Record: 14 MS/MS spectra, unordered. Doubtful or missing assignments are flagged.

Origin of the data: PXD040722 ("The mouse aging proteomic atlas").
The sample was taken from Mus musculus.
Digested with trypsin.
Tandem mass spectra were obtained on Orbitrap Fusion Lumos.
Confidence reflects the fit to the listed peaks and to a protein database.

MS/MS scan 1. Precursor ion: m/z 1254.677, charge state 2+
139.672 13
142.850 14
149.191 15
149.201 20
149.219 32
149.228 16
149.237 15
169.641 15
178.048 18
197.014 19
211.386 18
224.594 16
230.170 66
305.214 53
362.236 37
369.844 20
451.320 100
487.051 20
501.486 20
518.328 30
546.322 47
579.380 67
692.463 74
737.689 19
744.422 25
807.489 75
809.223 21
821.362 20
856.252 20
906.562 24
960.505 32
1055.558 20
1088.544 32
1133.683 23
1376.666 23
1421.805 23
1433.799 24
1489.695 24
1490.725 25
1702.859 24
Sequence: (tmtpro)-GPSPTSEGASEANLVDLQK(tmtpro)
Chance of being right: 99%
Competing matches: none
Bond coverage: 12 of 18; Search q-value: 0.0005; Peptide ends: one end was not made by the enzyme
Identified fragments:
139.672 13 ?
142.850 14 ?
149.191 15 ?
149.201 20 ?
149.219 32 ?
149.228 16 ?
149.237 15 ?
169.641 15 ?
178.048 18 ?
197.014 19 ?
211.386 18 ?
224.594 16 ?
230.170 66 ?
305.214 53 cleaved tag
362.236 37 b1
369.844 20 ?
451.320 100 y1
487.051 20 ?
501.486 20 ?
518.328 30 a3
546.322 47 b3
579.380 67 y2
692.463 74 y3
737.689 19 ?
744.422 25 b5
807.489 75 y4
809.223 21 ?
821.362 20 ?
856.252 20 ?
906.562 24 y5
960.505 32 b7
1055.558 20 ?
1088.544 32 b9
1133.683 23 y7
1376.666 23 ?
1421.805 23 ?
1433.799 24 ?
1489.695 24 b13
1490.725 25 ?
1702.859 24 ?

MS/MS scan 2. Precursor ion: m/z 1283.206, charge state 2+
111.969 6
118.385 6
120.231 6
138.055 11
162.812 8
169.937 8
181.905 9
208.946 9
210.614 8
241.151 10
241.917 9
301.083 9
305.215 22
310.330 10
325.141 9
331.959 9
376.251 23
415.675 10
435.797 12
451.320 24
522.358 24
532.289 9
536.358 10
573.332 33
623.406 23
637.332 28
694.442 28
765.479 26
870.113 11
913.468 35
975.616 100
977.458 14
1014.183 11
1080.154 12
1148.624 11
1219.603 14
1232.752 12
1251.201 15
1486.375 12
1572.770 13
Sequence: (tmtpro)-AM(ox)NPQDLQNTGVPIAATAK(tmtpro) via the M+1 peak
Chance of being right: 98%
Competing matches: none
Bond coverage: 9 of 18; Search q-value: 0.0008
Identified fragments:
111.969 6 ?
118.385 6 ?
120.231 6 ?
138.055 11 ?
162.812 8 ?
169.937 8 ?
181.905 9 ?
208.946 9 ?
210.614 8 ?
241.151 10 ?
241.917 9 ?
301.083 9 ?
305.215 22 cleaved tag
310.330 10 ?
325.141 9 ?
331.959 9 ?
376.251 23 b1
415.675 10 ?
435.797 12 ?
451.320 24 y1
522.358 24 y2
532.289 9 ?
536.358 10 ?
573.332 33 b3-CH4SO
623.406 23 y3
637.332 28 b3
694.442 28 y4
765.479 26 y5
870.113 11 ?
913.468 35 b6-CH4SO
975.616 100 y7
977.458 14 ?
1014.183 11 ?
1080.154 12 ?
1148.624 11 ?
1219.603 14 ?
1232.752 12 y10
1251.201 15 ?
1486.375 12 ?
1572.770 13 b12-NH3

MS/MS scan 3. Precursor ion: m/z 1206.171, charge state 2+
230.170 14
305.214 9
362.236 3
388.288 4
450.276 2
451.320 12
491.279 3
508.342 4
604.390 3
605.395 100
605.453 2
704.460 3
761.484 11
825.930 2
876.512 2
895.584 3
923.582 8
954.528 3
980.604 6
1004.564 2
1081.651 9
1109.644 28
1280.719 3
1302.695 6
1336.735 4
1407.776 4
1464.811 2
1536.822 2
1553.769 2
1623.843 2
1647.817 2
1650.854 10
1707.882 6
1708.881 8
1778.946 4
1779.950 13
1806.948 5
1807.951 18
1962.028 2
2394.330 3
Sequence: (tmtpro)-GEK(tmtpro)GEP(ox)GGAGADGVPGK(tmtpro)
Chance of being right: 70%
Competing matches: none
Identified fragments:
230.170 14 ?
305.214 9 cleaved tag
362.236 3 b1
388.288 4 ?
450.276 2 ?
451.320 12 y1
491.279 3 b2
508.342 4 y2
604.390 3 ?
605.395 100 y3
605.453 2 ?
704.460 3 y4
761.484 11 y5
825.930 2 b12++
876.512 2 y6
895.584 3 a3
923.582 8 b3
954.528 3 ?
980.604 6 b4
1004.564 2 y8
1081.651 9 a5
1109.644 28 b5
1280.719 3 ?
1302.695 6 y12
1336.735 4 b8
1407.776 4 b9
1464.811 2 ?
1536.822 2 ?
1553.769 2 ?
1623.843 2 ?
1647.817 2 ?
1650.854 10 b12
1707.882 6 b13
1708.881 8 b13 M+1
1778.946 4 a14
1779.950 13 ?
1806.948 5 b14
1807.951 18 ?
1962.028 2 ?
2394.330 3 ?

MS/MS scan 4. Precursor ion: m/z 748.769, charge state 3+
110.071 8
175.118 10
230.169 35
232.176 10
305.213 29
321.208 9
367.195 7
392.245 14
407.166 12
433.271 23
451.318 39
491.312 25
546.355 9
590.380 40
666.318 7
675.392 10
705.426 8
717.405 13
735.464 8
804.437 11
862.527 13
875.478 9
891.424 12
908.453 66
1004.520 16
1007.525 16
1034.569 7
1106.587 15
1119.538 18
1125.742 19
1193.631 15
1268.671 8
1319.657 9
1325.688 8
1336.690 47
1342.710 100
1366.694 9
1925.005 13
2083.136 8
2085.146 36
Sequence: (tmtpro)-QLEEAEN(deam)ELK(tmtpro)K(tmtpro)
Chance of being right: 99%
Competing matches: none
Bond coverage: 8 of 10; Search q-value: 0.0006
Identified fragments:
110.071 8 ?
175.118 10 ?
230.169 35 ?
232.176 10 ?
305.213 29 cleaved tag
321.208 9 ?
367.195 7 ?
392.245 14 ?
407.166 12 ?
433.271 23 b1
451.318 39 y1
491.312 25 ?
546.355 9 b2
590.380 40 ?
666.318 7 ?
675.392 10 b3
705.426 8 ?
717.405 13 ?
735.464 8 ?
804.437 11 b4
862.527 13 ?
875.478 9 b5
891.424 12 ?
908.453 66 ?
1004.520 16 b6
1007.525 16 ?
1034.569 7 ?
1106.587 15 ?
1119.538 18 b7
1125.742 19 y4
1193.631 15 ?
1268.671 8 ?
1319.657 9 ?
1325.688 8 ?
1336.690 47 ?
1342.710 100 ?
1366.694 9 ?
1925.005 13 ?
2083.136 8 ?
2085.146 36 ?

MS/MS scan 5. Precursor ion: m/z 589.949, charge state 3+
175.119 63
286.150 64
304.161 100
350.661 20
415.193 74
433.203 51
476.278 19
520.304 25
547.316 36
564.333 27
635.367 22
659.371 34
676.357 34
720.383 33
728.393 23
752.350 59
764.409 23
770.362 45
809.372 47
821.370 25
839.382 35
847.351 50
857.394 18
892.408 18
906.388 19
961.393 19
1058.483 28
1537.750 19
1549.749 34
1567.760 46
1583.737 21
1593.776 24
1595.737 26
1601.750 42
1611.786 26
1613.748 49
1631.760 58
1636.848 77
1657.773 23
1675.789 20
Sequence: no reliable match

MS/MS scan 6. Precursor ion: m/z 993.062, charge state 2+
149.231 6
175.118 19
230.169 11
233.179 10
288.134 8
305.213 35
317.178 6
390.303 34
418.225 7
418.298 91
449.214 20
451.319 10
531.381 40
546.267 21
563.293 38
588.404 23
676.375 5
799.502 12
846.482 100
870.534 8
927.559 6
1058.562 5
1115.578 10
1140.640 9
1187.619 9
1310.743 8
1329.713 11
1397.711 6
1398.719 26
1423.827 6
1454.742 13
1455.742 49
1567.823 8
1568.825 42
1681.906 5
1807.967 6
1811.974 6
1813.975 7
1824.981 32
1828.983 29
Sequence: (tmtpro)-LLGPNAGPDGLIPW(kyn)TR
Chance of being right: 85%
Competing matches: none
Bond coverage: 10 of 15; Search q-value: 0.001
Identified fragments:
149.231 6 ?
175.118 19 y1
230.169 11 ?
233.179 10 ?
288.134 8 internal-PW(kyn)
305.213 35 cleaved tag
317.178 6 ?
390.303 34 a1
418.225 7 ?
418.298 91 b1
449.214 20 y3-NH3
451.319 10 ?
531.381 40 b2
546.267 21 y4-NH3
563.293 38 y4
588.404 23 b3
676.375 5 y5
799.502 12 b5
846.482 100 y7
870.534 8 b6
927.559 6 b7
1058.562 5 y9
1115.578 10 y10
1140.640 9 ?
1187.619 9 ?
1310.743 8 ?
1329.713 11 ?
1397.711 6 y13
1398.719 26 ?
1423.827 6 ?
1454.742 13 y14
1455.742 49 ?
1567.823 8 y15
1568.825 42 ?
1681.906 5 ?
1807.967 6 ?
1811.974 6 ?
1813.975 7 ?
1824.981 32 ?
1828.983 29 ?

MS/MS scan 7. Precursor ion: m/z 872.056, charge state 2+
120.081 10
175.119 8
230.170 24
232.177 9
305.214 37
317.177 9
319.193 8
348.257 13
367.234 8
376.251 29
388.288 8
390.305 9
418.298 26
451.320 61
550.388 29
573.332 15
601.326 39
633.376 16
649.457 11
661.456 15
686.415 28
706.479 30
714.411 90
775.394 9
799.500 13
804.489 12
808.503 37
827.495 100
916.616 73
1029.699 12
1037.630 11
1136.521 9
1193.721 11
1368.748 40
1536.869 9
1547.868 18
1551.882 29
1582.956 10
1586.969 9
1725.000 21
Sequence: (tmtpro)-AD(-h2o)GALLPIGVVK(tmtpro)
Chance of being right: 85%
Competing matches: none
Bond coverage: 8 of 11; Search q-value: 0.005
Identified fragments:
120.081 10 ?
175.119 8 ?
230.170 24 ?
232.177 9 ?
305.214 37 cleaved tag
317.177 9 ?
319.193 8 ?
348.257 13 a1
367.234 8 internal-PIGV
376.251 29 b1
388.288 8 ?
390.305 9 ?
418.298 26 ?
451.320 61 y1
550.388 29 y2
573.332 15 a4
601.326 39 b4
633.376 16 ?
649.457 11 y3
661.456 15 ?
686.415 28 a5
706.479 30 y4
714.411 90 b5
775.394 9 ?
799.500 13 a6
804.489 12 ?
808.503 37 ?
827.495 100 b6
916.616 73 y6
1029.699 12 y7
1037.630 11 b8
1136.521 9 ?
1193.721 11 b10
1368.748 40 ?
1536.869 9 ?
1547.868 18 ?
1551.882 29 ?
1582.956 10 ?
1586.969 9 ?
1725.000 21 ?

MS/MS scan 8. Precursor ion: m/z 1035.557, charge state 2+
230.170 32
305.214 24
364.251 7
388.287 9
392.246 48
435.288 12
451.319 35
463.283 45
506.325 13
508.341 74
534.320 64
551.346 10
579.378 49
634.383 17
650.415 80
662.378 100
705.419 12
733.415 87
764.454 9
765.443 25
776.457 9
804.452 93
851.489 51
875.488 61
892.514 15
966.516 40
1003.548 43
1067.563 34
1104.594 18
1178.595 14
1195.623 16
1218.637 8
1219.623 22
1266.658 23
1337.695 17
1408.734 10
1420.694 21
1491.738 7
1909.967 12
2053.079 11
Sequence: (tmtpro)-SAAQAAAQTN(deam)SNAAGK(tmtpro)
Chance of being right: 90%
Competing matches: (tmtpro)-SAAQAAAQTNSN(deam)AAGK(tmtpro) (confidence 10%)
Positional isomers that this scan does not fully resolve.
Bond coverage: 15 of 15; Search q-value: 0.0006
Identified fragments, taking the likeliest candidate:
230.170 32 ?
305.214 24 cleaved tag
364.251 7 a1
388.287 9 ?
392.246 48 b1
435.288 12 a2
451.319 35 y1
463.283 45 b2
506.325 13 a3
508.341 74 y2
534.320 64 b3
551.346 10 ?
579.378 49 y3
634.383 17 a4
650.415 80 y4
662.378 100 b4
705.419 12 a5
733.415 87 b5
764.454 9 y5
765.443 25 ?
776.457 9 a6
804.452 93 b6
851.489 51 y6
875.488 61 b7
892.514 15 ?
966.516 40 y7
1003.548 43 b8
1067.563 34 y8
1104.594 18 b9
1178.595 14 y9-NH3
1195.623 16 y9
1218.637 8 ?
1219.623 22 b10
1266.658 23 y10
1337.695 17 y11
1408.734 10 y12
1420.694 21 b12
1491.738 7 b13
1909.967 12 ?
2053.079 11 ?

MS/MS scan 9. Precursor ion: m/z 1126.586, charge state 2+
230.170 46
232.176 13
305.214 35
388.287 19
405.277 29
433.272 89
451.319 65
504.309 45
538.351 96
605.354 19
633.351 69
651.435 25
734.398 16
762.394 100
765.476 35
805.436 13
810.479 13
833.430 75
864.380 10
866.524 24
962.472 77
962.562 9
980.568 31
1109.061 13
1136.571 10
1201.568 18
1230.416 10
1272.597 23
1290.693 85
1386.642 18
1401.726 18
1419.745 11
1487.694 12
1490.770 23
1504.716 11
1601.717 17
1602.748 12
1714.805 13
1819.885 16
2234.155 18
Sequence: (tmtpro)-QAEEAEE(-h2o)QANTNLSK(tmtpro)
Chance of being right: 85%
Competing matches: none
Bond coverage: 13 of 14; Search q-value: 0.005
Identified fragments:
230.170 46 ?
232.176 13 ?
305.214 35 cleaved tag
388.287 19 ?
405.277 29 a1
433.272 89 b1
451.319 65 y1
504.309 45 b2
538.351 96 y2
605.354 19 a3
633.351 69 b3
651.435 25 y3
734.398 16 a4
762.394 100 b4
765.476 35 y4
805.436 13 a5
810.479 13 ?
833.430 75 b5
864.380 10 ?
866.524 24 y5
962.472 77 b6
962.562 9 y6-H2O
980.568 31 y6
1109.061 13 ?
1136.571 10 ?
1201.568 18 b8
1230.416 10 ?
1272.597 23 b9
1290.693 85 y9
1386.642 18 b10
1401.726 18 y10-H2O
1419.745 11 y10
1487.694 12 b11
1490.770 23 y11
1504.716 11 ?
1601.717 17 ?
1602.748 12 ?
1714.805 13 b13
1819.885 16 y14
2234.155 18 ?

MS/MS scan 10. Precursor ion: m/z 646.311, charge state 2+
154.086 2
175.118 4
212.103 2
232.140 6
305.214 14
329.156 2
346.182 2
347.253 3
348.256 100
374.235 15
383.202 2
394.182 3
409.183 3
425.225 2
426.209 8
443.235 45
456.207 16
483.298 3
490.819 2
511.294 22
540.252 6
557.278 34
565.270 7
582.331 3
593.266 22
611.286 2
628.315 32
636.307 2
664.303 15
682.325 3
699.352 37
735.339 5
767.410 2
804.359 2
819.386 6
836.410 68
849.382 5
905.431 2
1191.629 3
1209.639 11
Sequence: [+304.2071]-C[+47.9847]HAANPNGR
Chance of being right: 40%
Competing matches: none
Identified fragments:
154.086 2 ?
175.118 4 y1
212.103 2 internal-NP
232.140 6 y2
305.214 14 cleaved tag
329.156 2 y3-NH3
346.182 2 y3
347.253 3 ?
348.256 100 ?
374.235 15 ?
383.202 2 ?
394.182 3 internal-HAAN
409.183 3 ?
425.225 2 y4-H2O
426.209 8 y4-NH3
443.235 45 y4
456.207 16 b1
483.298 3 ?
490.819 2 ?
511.294 22 ?
540.252 6 y5-NH3
557.278 34 y5
565.270 7 a2
582.331 3 ?
593.266 22 b2
611.286 2 y6-NH3
628.315 32 y6
636.307 2 a3
664.303 15 b3
682.325 3 y7-NH3
699.352 37 y7
735.339 5 b4
767.410 2 ?
804.359 2 ?
819.386 6 y8-NH3
836.410 68 y8
849.382 5 b5
905.431 2 ?
1191.629 3 ?
1209.639 11 ?

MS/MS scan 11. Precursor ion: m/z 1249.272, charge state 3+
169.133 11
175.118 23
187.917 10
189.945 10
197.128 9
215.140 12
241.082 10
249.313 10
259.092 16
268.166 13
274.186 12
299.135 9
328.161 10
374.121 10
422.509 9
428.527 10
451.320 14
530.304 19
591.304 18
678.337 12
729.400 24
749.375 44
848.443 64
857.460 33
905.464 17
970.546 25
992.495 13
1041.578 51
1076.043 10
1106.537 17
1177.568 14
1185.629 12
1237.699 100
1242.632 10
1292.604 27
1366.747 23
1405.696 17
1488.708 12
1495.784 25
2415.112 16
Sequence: (tmtpro)-GNN(deam)SAVGSNADLTIEEDEEEEPVALQQAQQVR
Chance of being right: 60%
Competing matches: (tmtpro)-GN(deam)NSAVGSNADLTIEEDEEEEPVALQQAQQVR (confidence 35%)
Positional isomers that this scan does not fully resolve.
Identified fragments, taking the likeliest candidate:
169.133 11 internal-PV-CO
175.118 23 y1
187.917 10 ?
189.945 10 ?
197.128 9 internal-PV
215.140 12 internal-LT
241.082 10 internal-EE-H2O
249.313 10 ?
259.092 16 internal-EE
268.166 13 internal-PVA
274.186 12 y2
299.135 9 ?
328.161 10 internal-QQA
374.121 10 internal-EED
422.509 9 ?
428.527 10 ?
451.320 14 ?
530.304 19 y4
591.304 18 b3
678.337 12 b4
729.400 24 y6
749.375 44 b5
848.443 64 b6
857.460 33 y7
905.464 17 b7
970.546 25 y8
992.495 13 b8
1041.578 51 y9
1076.043 10 ?
1106.537 17 b9
1177.568 14 b10
1185.629 12 ?
1237.699 100 y11
1242.632 10 ?
1292.604 27 b11
1366.747 23 y12
1405.696 17 b12
1488.708 12 ?
1495.784 25 y13
2415.112 16 ?

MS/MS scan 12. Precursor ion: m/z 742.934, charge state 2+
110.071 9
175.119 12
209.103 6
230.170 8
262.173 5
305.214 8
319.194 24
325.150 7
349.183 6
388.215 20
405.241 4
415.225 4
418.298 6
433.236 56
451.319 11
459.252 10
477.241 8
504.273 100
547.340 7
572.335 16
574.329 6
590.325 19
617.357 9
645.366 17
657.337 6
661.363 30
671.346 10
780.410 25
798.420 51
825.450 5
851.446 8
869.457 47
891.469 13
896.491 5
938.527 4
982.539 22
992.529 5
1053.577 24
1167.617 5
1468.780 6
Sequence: none found

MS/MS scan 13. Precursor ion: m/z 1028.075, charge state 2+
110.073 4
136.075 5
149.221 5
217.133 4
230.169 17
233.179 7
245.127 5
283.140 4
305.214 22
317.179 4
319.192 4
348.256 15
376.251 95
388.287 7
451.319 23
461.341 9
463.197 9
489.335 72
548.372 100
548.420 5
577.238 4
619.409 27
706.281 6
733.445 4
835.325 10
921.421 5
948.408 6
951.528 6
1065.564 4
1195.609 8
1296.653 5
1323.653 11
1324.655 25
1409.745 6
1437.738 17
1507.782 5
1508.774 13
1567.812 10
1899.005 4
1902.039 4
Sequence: (tmtpro)-ALPFW(diox)NEEIAPK(tmtpro)
Chance of being right: 85%
Competing matches: none
Bond coverage: 8 of 11; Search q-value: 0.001
Identified fragments:
110.073 4 ?
136.075 5 ?
149.221 5 ?
217.133 4 internal-PF-CO
230.169 17 ?
233.179 7 ?
245.127 5 internal-PF
283.140 4 ?
305.214 22 cleaved tag
317.179 4 ?
319.192 4 ?
348.256 15 a1
376.251 95 b1
388.287 7 ?
451.319 23 y1
461.341 9 a2
463.197 9 internal-PFW(diox)
489.335 72 b2
548.372 100 y2
548.420 5 ?
577.238 4 internal-PFW(diox)N
619.409 27 y3
706.281 6 internal-PFW(diox)NE
733.445 4 ?
835.325 10 internal-PFW(diox)NEE
921.421 5 ?
948.408 6 ?
951.528 6 b5
1065.564 4 b6
1195.609 8 ?
1296.653 5 ?
1323.653 11 b8
1324.655 25 ?
1409.745 6 ?
1437.738 17 ?
1507.782 5 b10
1508.774 13 ?
1567.812 10 ?
1899.005 4 ?
1902.039 4 ?

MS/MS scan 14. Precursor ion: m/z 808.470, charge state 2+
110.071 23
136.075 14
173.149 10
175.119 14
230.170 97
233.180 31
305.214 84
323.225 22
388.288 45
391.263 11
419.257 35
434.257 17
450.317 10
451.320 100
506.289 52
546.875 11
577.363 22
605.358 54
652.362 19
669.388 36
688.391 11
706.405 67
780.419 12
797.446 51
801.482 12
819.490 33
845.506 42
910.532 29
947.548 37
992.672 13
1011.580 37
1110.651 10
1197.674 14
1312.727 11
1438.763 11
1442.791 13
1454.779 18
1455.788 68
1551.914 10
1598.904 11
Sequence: (tmtpro)-NSVTLQW(diox)K(tmtpro)
Chance of being right: 90%
Competing matches: none
Bond coverage: 7 of 7; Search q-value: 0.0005
Identified fragments:
110.071 23 ?
136.075 14 ?
173.149 10 ?
175.119 14 ?
230.170 97 ?
233.180 31 ?
305.214 84 cleaved tag
323.225 22 ?
388.288 45 ?
391.263 11 a1
419.257 35 b1
434.257 17 ?
450.317 10 ?
451.320 100 y1
506.289 52 b2
546.875 11 ?
577.363 22 a3
605.358 54 b3
652.362 19 y2-NH3
669.388 36 y2
688.391 11 b4-H2O
706.405 67 b4
780.419 12 y3-NH3
797.446 51 y3
801.482 12 b5-H2O
819.490 33 b5
845.506 42 ?
910.532 29 y4
947.548 37 b6
992.672 13 ?
1011.580 37 y5
1110.651 10 y6
1197.674 14 y7
1312.727 11 ?
1438.763 11 ?
1442.791 13 ?
1454.779 18 ?
1455.788 68 ?
1551.914 10 ?
1598.904 11 ?